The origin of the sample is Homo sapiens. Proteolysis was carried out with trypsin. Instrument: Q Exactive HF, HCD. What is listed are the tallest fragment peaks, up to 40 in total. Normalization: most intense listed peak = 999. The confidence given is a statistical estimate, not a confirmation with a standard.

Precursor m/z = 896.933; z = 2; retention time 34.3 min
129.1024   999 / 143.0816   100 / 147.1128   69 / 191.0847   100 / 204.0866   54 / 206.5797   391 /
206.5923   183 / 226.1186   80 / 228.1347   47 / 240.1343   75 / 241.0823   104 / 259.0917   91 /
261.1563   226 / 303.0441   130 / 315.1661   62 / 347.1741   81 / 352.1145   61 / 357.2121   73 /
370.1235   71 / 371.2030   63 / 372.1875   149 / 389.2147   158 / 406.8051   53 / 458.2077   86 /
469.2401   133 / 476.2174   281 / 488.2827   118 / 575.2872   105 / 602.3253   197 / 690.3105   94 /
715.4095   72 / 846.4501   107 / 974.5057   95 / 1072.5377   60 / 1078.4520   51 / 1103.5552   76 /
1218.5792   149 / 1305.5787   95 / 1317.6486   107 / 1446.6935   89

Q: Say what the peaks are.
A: 129.1024 y1-H2O | 147.1128 y1 | 191.0847 a2 | 228.1347 internal LN | 261.1563 y2 | 347.1741 b3 | 357.2121 internal KEV | 371.2030 y3-H2O | 372.1875 y3-NH3 | 389.2147 y3 | 458.2077 b4-H2O | 476.2174 b4 | 488.2827 y4 | 575.2872 b5 | 602.3253 y5 | 690.3105 b6 | 715.4095 y6 | 846.4501 y7 | 974.5057 y8 | 1078.4520 b9 | 1103.5552 y9 | 1218.5792 y10 | 1305.5787 b11 | 1317.6486 y11 | 1446.6935 y12

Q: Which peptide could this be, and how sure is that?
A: SMKEVDEQMLNVQNK
Reliability: confident, 99%